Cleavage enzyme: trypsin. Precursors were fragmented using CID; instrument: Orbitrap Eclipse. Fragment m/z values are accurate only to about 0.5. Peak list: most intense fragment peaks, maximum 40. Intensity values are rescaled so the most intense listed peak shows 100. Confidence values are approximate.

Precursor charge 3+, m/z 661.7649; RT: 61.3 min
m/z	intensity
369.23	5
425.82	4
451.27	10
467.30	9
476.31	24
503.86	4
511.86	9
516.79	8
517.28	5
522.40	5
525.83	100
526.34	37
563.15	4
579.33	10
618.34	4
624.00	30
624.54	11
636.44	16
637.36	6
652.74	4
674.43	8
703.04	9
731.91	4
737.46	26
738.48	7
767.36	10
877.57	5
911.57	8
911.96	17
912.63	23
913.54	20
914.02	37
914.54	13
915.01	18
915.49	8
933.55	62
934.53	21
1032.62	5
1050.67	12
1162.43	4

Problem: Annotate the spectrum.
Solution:
y1 451.27
y2 522.40
y3 579.33
y4 636.44
y7 933.55
y7²⁺ 467.30
y8²⁺ 516.79
b2²⁺ 425.82
b3²⁺ 476.31
b4 1050.67
b4²⁺ 525.83
b7²⁺ 674.43
b8²⁺ 703.04
b9²⁺ 731.91
b10²⁺ 767.36
y4-H2O 618.34
y10²⁺ or b6²⁺ 624.00
b1 or y5 737.46
y4+i 637.36
y7+i 934.53

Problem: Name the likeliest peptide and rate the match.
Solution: [TMTpro]-K[TMTpro]LTVPVTGGAK[TMTpro]
Estimated confidence: 0.99

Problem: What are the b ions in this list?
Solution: b2, b3, b4, b7, b8, b9 and b10.

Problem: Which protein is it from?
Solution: ABC-type xenobiotic transporter (KY5_5100, A0A291QEY0), residues 264 to 274.